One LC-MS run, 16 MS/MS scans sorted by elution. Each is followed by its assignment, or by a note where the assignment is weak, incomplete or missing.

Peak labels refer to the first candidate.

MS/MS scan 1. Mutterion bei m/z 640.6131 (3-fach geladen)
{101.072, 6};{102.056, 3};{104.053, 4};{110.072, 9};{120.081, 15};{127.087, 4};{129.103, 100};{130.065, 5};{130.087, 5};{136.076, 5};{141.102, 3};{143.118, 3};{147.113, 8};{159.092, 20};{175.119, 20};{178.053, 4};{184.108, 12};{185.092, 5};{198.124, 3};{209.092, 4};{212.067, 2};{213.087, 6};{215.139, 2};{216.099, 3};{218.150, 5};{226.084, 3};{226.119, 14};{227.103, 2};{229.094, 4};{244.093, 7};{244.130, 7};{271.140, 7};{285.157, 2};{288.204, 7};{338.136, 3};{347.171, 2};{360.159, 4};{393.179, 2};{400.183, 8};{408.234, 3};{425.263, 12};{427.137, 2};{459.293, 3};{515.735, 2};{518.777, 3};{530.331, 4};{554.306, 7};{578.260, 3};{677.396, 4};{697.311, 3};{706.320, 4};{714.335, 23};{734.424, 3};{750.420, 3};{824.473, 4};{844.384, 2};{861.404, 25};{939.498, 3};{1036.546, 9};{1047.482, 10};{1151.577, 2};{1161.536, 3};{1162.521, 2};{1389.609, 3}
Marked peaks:
mz,ion
175.119,y1
288.204,y2
425.263,y3
554.306,y4
714.335,y5
861.404,y6
1047.482,y7
1161.536,y8
1389.609,y10
271.140,b2
400.183,b3
408.234,y3-NH3
697.311,y5-NH3
844.384,y6-NH3
515.735,y7-NH3++
129.103,a1
216.099,int. NE-CO
226.084,int. NE-H2O
229.094,int. NN
244.093,int. NE
427.137,int. C(cam)EH
102.056,imm. E
104.053,imm. M
110.072,imm. H
120.081,imm. F
159.092,imm. W
Matches:
1. (cam)-VNEMNNNWFC(cam)EHIR: likely

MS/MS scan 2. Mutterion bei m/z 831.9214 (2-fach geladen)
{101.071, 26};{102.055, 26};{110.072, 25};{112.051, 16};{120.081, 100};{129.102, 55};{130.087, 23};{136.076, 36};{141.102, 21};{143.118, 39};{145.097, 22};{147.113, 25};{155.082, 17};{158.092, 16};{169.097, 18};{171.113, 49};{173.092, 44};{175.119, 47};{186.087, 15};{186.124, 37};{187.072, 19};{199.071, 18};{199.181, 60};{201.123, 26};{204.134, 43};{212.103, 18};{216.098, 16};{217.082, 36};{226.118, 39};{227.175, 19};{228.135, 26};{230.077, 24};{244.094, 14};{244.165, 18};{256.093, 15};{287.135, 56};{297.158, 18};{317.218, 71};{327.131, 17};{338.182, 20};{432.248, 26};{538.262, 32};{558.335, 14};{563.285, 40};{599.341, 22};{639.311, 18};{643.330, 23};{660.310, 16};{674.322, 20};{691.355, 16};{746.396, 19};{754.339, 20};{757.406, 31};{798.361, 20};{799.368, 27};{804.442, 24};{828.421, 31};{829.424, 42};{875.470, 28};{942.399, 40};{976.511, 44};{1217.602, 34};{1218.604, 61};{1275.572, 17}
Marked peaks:
mz,ion
204.134,y1
317.218,y2
432.248,y3
563.285,y4
691.355,y5
804.442,y6
875.470,y7
976.511,y8
171.113,b2
228.135,b3
186.124,y1-H2O
674.322,y5-NH3
297.158,b4-H2O
143.118,a2
216.098,int. AGS
101.071,imm. Q
102.055,imm. E
Matches:
1. VAGSESGVTALQMDIK(cam): unlikely
2. VAGSESGVTALQMD(cam)IK: unlikely
The peaks do not settle the modification site.

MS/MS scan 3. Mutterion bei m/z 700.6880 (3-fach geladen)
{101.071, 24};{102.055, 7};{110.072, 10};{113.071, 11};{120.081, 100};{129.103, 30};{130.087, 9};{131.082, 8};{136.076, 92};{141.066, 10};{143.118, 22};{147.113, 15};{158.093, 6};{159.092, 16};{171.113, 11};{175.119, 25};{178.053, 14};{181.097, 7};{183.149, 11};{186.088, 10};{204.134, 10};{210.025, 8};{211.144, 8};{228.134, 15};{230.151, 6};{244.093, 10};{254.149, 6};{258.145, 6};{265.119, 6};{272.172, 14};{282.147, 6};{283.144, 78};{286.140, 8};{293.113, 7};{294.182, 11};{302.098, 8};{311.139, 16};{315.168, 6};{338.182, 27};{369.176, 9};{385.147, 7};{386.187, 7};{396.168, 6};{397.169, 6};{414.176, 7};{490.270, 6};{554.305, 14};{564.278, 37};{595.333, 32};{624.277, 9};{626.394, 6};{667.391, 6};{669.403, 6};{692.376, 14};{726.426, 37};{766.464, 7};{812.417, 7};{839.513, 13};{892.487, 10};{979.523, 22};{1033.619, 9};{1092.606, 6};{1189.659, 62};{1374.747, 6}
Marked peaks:
mz,ion
175.119,y1
338.182,y2
564.278,y4
692.376,y5
892.487,y7
979.523,y8
490.270,y8++
1092.606,y9
1189.659,y10
595.333,y10++
1374.747,y12
311.139,b2
158.093,y1-NH3
283.144,a2
143.118,int. GL-CO
171.113,int. GL
183.149,int. PL-CO
186.088,int. GQ
211.144,int. PL
228.134,int. GLG
265.119,int. YE-CO
286.140,int. DGL
293.113,int. YE
302.098,int. EDG
101.071,imm. Q
102.055,imm. E
120.081,imm. F
136.076,imm. Y
Matches:
1. FYEDGLGQPLSSLKPEYR with an M+1 precursor: confident

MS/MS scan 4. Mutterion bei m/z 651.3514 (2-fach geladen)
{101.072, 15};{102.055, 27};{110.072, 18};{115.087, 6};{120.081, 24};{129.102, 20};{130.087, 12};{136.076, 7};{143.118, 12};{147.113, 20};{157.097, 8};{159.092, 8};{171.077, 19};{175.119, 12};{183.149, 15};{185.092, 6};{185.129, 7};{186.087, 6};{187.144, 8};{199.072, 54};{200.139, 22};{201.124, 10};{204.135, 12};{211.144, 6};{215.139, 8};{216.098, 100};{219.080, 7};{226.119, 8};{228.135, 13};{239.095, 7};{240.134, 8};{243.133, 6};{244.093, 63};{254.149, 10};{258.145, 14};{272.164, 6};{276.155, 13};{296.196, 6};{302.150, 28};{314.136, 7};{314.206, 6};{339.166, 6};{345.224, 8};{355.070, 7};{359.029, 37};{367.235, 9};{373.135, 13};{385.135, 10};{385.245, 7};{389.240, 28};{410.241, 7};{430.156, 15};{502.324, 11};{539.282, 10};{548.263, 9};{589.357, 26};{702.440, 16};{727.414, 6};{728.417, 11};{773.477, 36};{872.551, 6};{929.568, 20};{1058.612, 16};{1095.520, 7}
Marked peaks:
mz,ion
147.113,y1
276.155,y2
389.240,y3
502.324,y4
589.357,y5
702.440,y6
773.477,y7
872.551,y8
929.568,y9
1058.612,y10
244.093,b2
373.135,b3
430.156,b4
129.102,y1-H2O
130.087,y1-NH3
258.145,y2-H2O
216.098,a2
157.097,int. GV
185.129,int. AL
201.124,int. LS
215.139,int. LE-CO
228.135,int. GVA
243.133,int. LE
296.196,int. LSI-H2O
314.206,int. LSI
385.245,int. ALSI
102.055,imm. E
Matches:
1. (cam)-GEEGVALSILEK: likely

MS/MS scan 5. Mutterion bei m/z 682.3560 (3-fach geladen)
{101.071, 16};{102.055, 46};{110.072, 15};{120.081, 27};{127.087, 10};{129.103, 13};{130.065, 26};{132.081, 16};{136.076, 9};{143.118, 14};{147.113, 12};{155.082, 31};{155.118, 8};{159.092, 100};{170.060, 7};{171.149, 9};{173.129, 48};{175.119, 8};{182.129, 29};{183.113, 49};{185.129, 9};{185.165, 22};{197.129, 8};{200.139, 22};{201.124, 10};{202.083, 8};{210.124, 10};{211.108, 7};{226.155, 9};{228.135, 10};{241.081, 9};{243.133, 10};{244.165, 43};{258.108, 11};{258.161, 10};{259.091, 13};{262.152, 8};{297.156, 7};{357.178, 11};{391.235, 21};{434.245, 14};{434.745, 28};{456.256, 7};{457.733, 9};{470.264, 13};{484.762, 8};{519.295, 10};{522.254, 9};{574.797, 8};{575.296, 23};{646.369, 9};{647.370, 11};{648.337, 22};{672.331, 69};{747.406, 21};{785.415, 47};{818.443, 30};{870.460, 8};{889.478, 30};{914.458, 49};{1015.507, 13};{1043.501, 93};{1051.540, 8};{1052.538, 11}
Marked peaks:
mz,ion
147.113,y1
244.165,y2
391.235,y3
519.295,y4
648.337,y5
747.406,y6
818.443,y7
889.478,y8
456.256,b3
672.331,b5
785.415,b6
914.458,b7
457.733,b7++
1043.501,b8
522.254,b8++
129.103,y1-H2O
226.155,y2-H2O
1015.507,a8
357.178,int. VEQ
101.071,imm. Q
102.055,imm. E
120.081,imm. F
Matches:
1. (cam)-RIETDLEELAAVEQFPK: possible
2. RIE(cam)TDLEELAAVEQFPK: unlikely
The peaks do not settle the modification site.

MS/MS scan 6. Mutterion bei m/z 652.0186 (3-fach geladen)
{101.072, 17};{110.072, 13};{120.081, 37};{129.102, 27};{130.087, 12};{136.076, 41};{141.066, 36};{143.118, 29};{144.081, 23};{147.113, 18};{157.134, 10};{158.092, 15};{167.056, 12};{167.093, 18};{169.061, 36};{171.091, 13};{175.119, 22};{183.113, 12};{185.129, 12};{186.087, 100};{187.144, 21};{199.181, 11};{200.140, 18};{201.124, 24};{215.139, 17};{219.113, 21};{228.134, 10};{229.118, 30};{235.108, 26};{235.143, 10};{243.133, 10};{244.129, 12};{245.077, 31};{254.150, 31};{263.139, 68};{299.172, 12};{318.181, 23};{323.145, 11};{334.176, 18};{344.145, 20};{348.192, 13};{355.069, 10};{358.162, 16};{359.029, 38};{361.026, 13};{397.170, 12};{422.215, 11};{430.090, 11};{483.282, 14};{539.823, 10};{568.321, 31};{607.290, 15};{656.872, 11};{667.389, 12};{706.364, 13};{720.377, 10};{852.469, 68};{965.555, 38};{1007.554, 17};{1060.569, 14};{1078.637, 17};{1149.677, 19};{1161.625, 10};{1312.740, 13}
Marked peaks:
mz,ion
147.113,y1
568.321,y4
667.389,y5
852.469,y7
965.555,y8
483.282,y8++
1078.637,y9
539.823,y9++
1149.677,y10
1312.740,y11
656.872,y11++
186.087,b2
299.172,b3
129.102,y1-H2O
130.087,y1-NH3
169.061,b2-NH3
397.170,b4-NH3
158.092,a2
334.176,int. VYA
344.145,int. DEV
348.192,int. YAL
358.162,int. LDE
422.215,int. QVH(cam)
101.072,imm. Q
110.072,imm. H
136.076,imm. Y
Matches:
1. ANLDEVYALLGQVH(cam)QVK: likely

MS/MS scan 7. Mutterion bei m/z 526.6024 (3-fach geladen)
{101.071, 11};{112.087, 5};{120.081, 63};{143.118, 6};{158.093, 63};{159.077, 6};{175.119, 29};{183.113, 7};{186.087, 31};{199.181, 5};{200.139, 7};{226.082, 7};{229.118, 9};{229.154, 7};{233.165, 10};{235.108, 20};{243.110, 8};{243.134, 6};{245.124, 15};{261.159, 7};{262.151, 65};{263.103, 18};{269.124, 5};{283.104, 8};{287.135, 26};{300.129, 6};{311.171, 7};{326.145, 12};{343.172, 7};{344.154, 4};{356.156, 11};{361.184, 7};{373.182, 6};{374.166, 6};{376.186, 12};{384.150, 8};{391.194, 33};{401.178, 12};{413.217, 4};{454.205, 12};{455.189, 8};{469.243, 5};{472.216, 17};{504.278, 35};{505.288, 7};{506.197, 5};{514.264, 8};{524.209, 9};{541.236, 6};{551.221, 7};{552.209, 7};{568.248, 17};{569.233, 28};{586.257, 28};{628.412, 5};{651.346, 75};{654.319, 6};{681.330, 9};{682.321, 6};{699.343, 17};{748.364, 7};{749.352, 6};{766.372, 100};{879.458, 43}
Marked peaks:
mz,ion
175.119,y1
262.151,y2
391.194,y3
504.278,y4
651.346,y5
766.372,y6
879.458,y7
186.087,b2
287.135,b3
344.154,b4
472.216,b5
586.257,b6
699.343,b7
245.124,y2-NH3
373.182,y3-H2O
374.166,y3-NH3
748.364,y6-H2O
749.352,y6-NH3
269.124,b3-H2O
326.145,b4-H2O
454.205,b5-H2O
455.189,b5-NH3
568.248,b6-H2O
569.233,b6-NH3
681.330,b7-H2O
682.321,b7-NH3
158.093,a2
159.077,int. TG
229.118,int. LD
233.165,int. FL-CO
235.108,int. DF-CO
243.110,int. QN
243.134,int. LE
261.159,int. FL
263.103,int. DF
300.129,int. GQN
376.186,int. LDF
401.178,int. TGQN
413.217,int. GQNL
101.071,imm. Q
112.087,imm. R-NH3
120.081,imm. F
Matches:
1. (cam)-GATGQNLLDFLESR: possible

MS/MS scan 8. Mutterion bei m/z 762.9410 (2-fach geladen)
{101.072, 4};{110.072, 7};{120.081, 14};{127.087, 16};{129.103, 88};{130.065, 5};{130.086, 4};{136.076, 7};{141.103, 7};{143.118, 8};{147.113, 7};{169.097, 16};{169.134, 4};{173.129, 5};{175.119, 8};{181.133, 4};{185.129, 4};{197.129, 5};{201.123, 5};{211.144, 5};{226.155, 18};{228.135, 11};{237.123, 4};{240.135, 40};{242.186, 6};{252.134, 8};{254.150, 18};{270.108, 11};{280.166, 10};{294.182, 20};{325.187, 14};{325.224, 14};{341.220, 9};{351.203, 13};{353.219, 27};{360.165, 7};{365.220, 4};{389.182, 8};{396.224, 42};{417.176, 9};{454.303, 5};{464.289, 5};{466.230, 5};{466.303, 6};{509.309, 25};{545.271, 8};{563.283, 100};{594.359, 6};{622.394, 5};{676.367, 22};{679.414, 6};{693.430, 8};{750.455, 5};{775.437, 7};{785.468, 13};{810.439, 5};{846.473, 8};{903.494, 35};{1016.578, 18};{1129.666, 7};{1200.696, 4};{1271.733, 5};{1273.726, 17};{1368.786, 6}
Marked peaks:
mz,ion
147.113,y1
294.182,y2
466.230,y4
563.283,y5
676.367,y6
775.437,y7
846.473,y8
903.494,y9
1016.578,y10
1129.666,y11
1200.696,y12
1271.733,y13
1368.786,y14
254.150,b2
325.187,b3
396.224,b4
509.309,b5
622.394,b6
679.414,b7
750.455,b8
130.086,y1-NH3
545.271,y5-H2O
129.103,a1
226.155,a2
141.103,int. PA-CO
169.097,int. PA
185.129,int. AL
211.144,int. LP
228.135,int. GAV
240.135,int. PAA
270.108,int. PGD
341.220,int. IGAV
353.219,int. PAAL
417.176,int. PGDF
466.303,int. PAALI
120.081,imm. F
Matches:
1. (carb)-IPAALIGAVLPGDFK: probable
Error: -2.4 ppm

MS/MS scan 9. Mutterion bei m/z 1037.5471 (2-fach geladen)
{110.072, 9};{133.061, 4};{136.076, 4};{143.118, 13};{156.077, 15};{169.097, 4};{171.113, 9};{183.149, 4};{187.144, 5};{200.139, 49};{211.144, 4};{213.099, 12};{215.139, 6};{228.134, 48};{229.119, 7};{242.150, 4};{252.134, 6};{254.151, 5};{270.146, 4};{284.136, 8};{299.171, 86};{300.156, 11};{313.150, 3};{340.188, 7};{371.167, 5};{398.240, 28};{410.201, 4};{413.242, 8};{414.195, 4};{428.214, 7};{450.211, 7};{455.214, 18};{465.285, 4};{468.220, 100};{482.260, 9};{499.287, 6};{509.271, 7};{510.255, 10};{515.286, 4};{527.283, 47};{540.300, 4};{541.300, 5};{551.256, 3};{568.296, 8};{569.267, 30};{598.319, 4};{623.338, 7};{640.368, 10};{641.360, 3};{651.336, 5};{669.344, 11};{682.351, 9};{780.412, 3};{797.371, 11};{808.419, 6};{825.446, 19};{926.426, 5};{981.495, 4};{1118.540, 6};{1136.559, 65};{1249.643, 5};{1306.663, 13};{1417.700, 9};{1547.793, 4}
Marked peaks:
mz,ion
156.077,y1
213.099,y2
284.136,y3
371.167,y4
468.220,y5
569.267,y6
682.351,y7
797.371,y8
926.426,y9
1136.559,y11
1249.643,y12
1306.663,y13
1547.793,y15
228.134,b2
299.171,b3
398.240,b4
527.283,b5
640.368,b6
825.446,b8
450.211,y5-H2O
551.256,y6-H2O
1118.540,y11-H2O
1417.700,y14-NH3
509.271,b5-H2O
808.419,b8-NH3
200.139,a2
499.287,a5
143.118,int. AV-CO
171.113,int. AV
183.149,int. IP-CO
187.144,int. IT-CO
211.144,int. IP
215.139,int. IT
229.119,int. VE
242.150,int. IQ
300.156,int. AVE
313.150,int. PSAG
340.188,int. PLE
413.242,int. IAVE
428.214,int. EIQG
455.214,int. PLED
568.296,int. PLEDI
669.344,int. PLEDIT
110.072,imm. H
Matches:
1. (cam)-GIAVEIQGIPLEDITPSAGH: likely

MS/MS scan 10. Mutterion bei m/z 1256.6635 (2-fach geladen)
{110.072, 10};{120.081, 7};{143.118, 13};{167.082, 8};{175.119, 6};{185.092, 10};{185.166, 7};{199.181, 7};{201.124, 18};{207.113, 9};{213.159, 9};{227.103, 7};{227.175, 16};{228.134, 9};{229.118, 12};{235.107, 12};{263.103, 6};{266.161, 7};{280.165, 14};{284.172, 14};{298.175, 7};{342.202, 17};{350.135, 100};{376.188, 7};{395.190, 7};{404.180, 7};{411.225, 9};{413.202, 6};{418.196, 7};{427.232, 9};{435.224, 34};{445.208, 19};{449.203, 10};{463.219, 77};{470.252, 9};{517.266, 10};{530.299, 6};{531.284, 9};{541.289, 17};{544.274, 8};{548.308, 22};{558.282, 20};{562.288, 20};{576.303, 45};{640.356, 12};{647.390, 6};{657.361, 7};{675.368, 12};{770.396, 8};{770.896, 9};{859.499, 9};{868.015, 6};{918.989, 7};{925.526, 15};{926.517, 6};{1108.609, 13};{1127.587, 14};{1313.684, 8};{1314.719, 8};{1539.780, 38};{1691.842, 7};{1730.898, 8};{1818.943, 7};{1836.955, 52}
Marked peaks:
mz,ion
284.172,y2
470.252,y3
541.289,y4
640.356,y5
925.526,y8
1127.587,y10
1313.684,y12
1539.780,y14
770.396,y14++
1836.955,y17
235.107,b2
350.135,b3
463.219,b4
576.303,b5
675.368,b6
266.161,y2-H2O
1818.943,y17-H2O
445.208,b4-H2O
657.361,b6-H2O
207.113,a2
435.224,a4
548.308,a5
167.082,int. PS-H2O
185.092,int. PS
185.166,int. LV-CO
199.181,int. IL-CO
201.124,int. SL
213.159,int. LV
227.103,int. PE
227.175,int. IL
229.118,int. DI
263.103,int. FD
280.165,int. PSL-H2O
298.175,int. PSL
342.202,int. DIL
376.188,int. FDI
413.202,int. PESV
110.072,imm. H
120.081,imm. F
770.896,y14++ isotope
Matches:
1. SFDILVPSLPESVSDATLVAWHK with an M+1 precursor: confident

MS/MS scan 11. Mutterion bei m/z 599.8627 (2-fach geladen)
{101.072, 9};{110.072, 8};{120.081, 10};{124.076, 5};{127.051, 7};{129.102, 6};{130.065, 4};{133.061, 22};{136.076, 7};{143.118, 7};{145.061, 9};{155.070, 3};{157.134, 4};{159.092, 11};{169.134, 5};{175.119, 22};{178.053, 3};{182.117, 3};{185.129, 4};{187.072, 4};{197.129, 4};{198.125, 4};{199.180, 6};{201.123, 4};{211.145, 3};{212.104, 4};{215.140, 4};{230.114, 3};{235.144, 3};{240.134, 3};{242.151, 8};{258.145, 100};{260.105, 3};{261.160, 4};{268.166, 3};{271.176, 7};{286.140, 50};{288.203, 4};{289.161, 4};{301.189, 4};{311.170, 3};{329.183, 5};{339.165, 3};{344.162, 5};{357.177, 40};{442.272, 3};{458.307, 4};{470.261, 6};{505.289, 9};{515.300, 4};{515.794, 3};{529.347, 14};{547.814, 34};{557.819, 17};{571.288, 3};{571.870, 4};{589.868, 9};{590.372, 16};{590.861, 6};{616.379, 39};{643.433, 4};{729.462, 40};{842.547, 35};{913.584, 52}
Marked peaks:
mz,ion
175.119,y1
288.203,y2
458.307,y4
529.347,y5
616.379,y6
729.462,y7
842.547,y8
913.584,y9
286.140,b2
357.177,b3
470.261,b4
271.176,y2-NH3
339.165,b3-H2O
145.061,a1
258.145,a2
329.183,a3
590.861,prec-H2O++
157.134,int. LA-CO
185.129,int. LA
201.123,int. LS
212.104,int. SAA-H2O
230.114,int. SAA
242.151,int. AAV
Matches:
1. (cam)-DLALLSAAVLR: possible
2. D(cam)LALLSAAVLR: unlikely
The peaks do not settle the modification site.

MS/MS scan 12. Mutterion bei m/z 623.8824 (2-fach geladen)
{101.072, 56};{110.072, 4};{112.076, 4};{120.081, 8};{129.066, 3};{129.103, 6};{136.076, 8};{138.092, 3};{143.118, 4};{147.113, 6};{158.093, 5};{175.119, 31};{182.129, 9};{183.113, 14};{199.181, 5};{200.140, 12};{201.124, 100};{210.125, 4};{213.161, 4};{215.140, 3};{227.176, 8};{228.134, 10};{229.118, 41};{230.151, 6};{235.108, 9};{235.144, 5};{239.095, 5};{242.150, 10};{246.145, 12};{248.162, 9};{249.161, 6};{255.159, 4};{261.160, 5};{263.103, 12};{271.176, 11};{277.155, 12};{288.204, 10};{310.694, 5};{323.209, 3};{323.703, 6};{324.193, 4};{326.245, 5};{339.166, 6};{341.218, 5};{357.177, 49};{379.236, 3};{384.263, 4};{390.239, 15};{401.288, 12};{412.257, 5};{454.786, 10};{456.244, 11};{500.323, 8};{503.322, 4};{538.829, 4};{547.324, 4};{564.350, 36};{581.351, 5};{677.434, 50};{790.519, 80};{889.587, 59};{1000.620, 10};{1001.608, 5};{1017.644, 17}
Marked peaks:
mz,ion
175.119,y1
288.204,y2
401.288,y3
564.350,y4
677.434,y5
790.519,y6
889.587,y7
1017.644,y8
229.118,b2
357.177,b3
456.244,b4
158.093,y1-NH3
271.176,y2-NH3
384.263,y3-NH3
547.324,y4-NH3
1000.620,y8-NH3
339.166,b3-H2O
201.124,a2
199.181,int. IL-CO
200.140,int. QV-CO
213.161,int. VI
227.176,int. IL
228.134,int. QV
242.150,int. LQ
249.161,int. LY-CO
277.155,int. LY
326.245,int. VIL
341.218,int. LQV
390.239,int. ILY
503.322,int. ILYL
101.072,imm. Q
136.076,imm. Y
Matches:
1. DLQVILYLIR with an M+1 precursor: confident

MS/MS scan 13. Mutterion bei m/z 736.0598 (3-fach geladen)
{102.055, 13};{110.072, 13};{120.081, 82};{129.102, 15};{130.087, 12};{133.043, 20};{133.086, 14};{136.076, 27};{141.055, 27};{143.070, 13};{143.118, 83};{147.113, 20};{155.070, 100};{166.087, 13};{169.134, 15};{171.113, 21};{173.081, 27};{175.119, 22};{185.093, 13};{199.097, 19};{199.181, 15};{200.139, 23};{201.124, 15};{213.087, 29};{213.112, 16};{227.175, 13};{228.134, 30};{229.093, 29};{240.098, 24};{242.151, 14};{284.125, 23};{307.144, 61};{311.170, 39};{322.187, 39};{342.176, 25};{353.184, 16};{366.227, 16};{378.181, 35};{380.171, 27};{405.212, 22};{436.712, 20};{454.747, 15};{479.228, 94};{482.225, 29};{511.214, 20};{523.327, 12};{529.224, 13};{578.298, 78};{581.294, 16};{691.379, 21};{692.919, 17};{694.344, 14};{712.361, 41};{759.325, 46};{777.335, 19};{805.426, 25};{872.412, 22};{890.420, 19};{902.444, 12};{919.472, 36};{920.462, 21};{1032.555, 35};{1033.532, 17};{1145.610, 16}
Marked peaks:
mz,ion
147.113,y1
307.144,y2
378.181,y3
479.228,y4
578.298,y5
691.379,y6
805.426,y7
919.472,y8
1032.555,y9
171.113,b2
129.102,y1-H2O
130.087,y1-NH3
902.444,y8-NH3
143.118,a2
284.125,int. PDA
342.176,int. LNN
529.224,int. PDASGT
120.081,imm. F
133.043,imm. C(cam)
Matches:
1. GLPDASGTFTLLLNNIVTAC(cam)K with an M+1 precursor: confident

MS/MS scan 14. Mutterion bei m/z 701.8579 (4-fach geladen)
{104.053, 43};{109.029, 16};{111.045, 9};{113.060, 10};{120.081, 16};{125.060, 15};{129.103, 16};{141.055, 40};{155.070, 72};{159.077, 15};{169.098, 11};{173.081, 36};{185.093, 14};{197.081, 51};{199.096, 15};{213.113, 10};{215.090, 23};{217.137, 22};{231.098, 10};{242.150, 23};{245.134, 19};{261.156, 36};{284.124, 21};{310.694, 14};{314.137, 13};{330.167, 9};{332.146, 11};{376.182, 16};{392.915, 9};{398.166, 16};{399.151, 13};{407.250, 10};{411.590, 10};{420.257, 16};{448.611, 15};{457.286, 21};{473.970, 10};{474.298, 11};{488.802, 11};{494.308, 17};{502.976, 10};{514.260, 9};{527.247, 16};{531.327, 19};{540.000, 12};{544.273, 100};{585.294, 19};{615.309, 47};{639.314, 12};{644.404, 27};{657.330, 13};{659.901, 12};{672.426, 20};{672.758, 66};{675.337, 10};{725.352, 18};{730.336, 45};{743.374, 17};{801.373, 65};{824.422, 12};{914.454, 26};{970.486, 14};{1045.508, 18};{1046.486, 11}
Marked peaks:
mz,ion
261.156,y2
376.182,y3
544.273,y5
615.309,y6
730.336,y7
801.373,y8
914.454,y9
1045.508,y10
159.077,b2
514.260,b5
585.294,b6
743.374,b8
970.486,b11
129.103,y1-H2O
527.247,y5-NH3
639.314,b7-NH3
725.352,b8-H2O
824.422,b9-H2O
242.150,int. AGL
284.124,int. DAP
330.167,int. TEV
332.146,int. TTE
398.166,int. PADN
104.053,imm. M
Matches:
1. SALQNAASVAGLMITTEVMIADAPADNK with an M+2 precursor: probable

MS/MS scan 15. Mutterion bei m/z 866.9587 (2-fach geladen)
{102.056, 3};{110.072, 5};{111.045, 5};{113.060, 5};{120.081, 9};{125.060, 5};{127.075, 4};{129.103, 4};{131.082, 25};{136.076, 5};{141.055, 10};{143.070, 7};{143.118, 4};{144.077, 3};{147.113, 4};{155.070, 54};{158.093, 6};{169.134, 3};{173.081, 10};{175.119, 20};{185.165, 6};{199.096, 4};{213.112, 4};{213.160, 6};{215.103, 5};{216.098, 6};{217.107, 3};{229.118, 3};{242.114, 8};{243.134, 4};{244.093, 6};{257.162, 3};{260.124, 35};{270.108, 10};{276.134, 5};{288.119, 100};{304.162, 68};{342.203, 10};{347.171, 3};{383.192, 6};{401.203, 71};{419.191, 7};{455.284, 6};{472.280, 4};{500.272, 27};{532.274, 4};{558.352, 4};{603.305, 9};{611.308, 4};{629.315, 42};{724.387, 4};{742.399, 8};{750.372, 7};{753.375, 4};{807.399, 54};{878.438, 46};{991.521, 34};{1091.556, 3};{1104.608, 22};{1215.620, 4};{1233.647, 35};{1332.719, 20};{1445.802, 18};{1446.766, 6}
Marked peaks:
mz,ion
175.119,y1
304.162,y2
419.191,y3
532.274,y4
603.305,y5
750.372,y6
807.399,y7
878.438,y8
991.521,y9
1104.608,y10
1233.647,y11
1332.719,y12
1445.802,y13
288.119,b2
401.203,b3
500.272,b4
629.315,b5
742.399,b6
158.093,y1-NH3
270.108,b2-H2O
383.192,b3-H2O
611.308,b5-H2O
724.387,b6-H2O
131.082,a1
260.124,a2
472.280,a4
185.165,int. LV-CO
213.160,int. LV
229.118,int. VE
243.134,int. EL
276.134,int. AGF
342.203,int. ELV
347.171,int. AGFA
455.284,int. LVEL
102.056,imm. E
120.081,imm. F
Matches:
1. (cam)-TELVELLAGFAIDER: possible
2. TE(cam)LVELLAGFAIDER: unlikely
The peaks do not settle the modification site.

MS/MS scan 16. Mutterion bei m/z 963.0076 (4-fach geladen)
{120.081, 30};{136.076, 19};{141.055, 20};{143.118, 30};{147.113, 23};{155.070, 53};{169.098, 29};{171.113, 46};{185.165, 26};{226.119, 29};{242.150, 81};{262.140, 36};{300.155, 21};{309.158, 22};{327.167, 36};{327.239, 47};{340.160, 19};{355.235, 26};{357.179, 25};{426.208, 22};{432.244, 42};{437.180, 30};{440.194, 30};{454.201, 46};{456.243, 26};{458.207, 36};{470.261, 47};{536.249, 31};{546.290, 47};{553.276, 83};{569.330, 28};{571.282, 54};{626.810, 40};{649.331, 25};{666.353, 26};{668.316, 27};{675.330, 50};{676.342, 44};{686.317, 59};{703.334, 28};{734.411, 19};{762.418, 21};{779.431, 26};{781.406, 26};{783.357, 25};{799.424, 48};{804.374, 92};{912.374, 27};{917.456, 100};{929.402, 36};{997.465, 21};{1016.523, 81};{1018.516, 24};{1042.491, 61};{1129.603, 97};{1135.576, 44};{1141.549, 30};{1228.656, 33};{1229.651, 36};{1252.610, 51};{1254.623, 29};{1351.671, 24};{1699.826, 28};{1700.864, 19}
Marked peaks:
mz,ion
147.113,y1
262.140,y2
432.244,y4
546.290,y5
675.330,y6
804.374,y7
917.456,y8
1016.523,y9
1129.603,y10
1135.576,y21++
171.113,b2
242.150,b3
355.235,b4
470.261,b5
569.330,b6
799.424,b8
1252.610,b13
1351.671,b14
781.406,b8-H2O
143.118,a2
327.239,a4
169.098,int. PA
226.119,int. PAG
300.155,int. AID
327.167,int. PAGT
340.160,int. PAGN
357.179,int. ENL
454.201,int. PAGNN
456.243,int. ENLV
458.207,int. PAGTM
553.276,int. PAGNNV
Matches:
1. VAAIDVTEPAGNNVLIPAGTMIDENLVIVLEENGIDK with an M+2 precursor: probable

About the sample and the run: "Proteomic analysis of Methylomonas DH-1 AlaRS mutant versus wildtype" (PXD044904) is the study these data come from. Derived from Methylomonas sp. Sample details: strain: DH-1; material: cells; medium: nitrate mineral salts medium with 20% methane. Digested with trypsin. Spectra were recorded on Q Exactive Plus using HCD fragmentation.